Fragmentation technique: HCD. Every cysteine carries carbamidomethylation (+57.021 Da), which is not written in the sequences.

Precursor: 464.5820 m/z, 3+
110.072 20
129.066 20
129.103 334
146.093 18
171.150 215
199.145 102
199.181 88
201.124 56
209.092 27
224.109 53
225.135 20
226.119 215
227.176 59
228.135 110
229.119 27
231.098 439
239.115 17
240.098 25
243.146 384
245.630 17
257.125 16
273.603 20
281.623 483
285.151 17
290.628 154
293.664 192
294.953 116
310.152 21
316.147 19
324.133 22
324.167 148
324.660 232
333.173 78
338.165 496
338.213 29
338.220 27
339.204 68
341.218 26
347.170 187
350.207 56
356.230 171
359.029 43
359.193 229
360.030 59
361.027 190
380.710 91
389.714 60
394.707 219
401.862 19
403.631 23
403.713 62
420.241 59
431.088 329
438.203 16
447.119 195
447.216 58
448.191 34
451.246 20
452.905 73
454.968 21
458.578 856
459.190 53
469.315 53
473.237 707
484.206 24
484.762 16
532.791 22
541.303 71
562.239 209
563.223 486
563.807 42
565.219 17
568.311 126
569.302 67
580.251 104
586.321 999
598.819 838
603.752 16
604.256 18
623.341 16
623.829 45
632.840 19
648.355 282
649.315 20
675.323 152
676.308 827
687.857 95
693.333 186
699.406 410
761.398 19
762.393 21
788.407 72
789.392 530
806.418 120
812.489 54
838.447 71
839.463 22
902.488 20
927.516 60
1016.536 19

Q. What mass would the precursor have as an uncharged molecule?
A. Result 1390.724 Da; calc: (m/z − 1.00728) × 3.

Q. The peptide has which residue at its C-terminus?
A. Aspartate, D.

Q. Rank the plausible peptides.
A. QQAHDLLINKPD (confidence 0.99)

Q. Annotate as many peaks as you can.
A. imm H (110.072), LL-CO internal (199.181), DL-CO internal (201.124), b4-H2O++ (224.109), LL internal (227.176), IN internal (228.135), DL internal (229.119), y2+ (231.098), b2-H2O+ (239.115), b2-NH3+ (240.098), NK internal (243.146), b2+ (257.125), b5-H2O++ (281.623), y5-NH3++ (285.151), b5++ (290.628), y5++ (293.664), b3-H2O+ (310.152), AHD internal (324.133), b6-H2O++ (338.165), LIN internal (341.218), b6++ (347.170), y6++ (350.207), INK internal (356.230), y3+ (359.193), b7-H2O++ (394.707), b7++ (403.713), b4-H2O+ (447.216), b4-NH3+ (448.191), b8-H2O++ (451.246), parent-H2O+++ (458.578), LINK internal (469.315), y4+ (473.237), y9++ (532.791), b5-H2O+ (562.239), b5-NH3+ (563.223), y10++ (568.311), b5+ (580.251), y5+ (586.321), y11-H2O++ (623.341), y11-NH3++ (623.829), b6-H2O+ (675.323), b6-NH3+ (676.308), b6+ (693.333), y6+ (699.406), b7-H2O+ (788.407), b7-NH3+ (789.392), b7+ (806.418), y7+ (812.489), y8+ (927.516)

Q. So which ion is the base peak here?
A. The signal at m/z 586.321 corresponds to y5+, namely the last 5 residues (INKPD), charge 1+.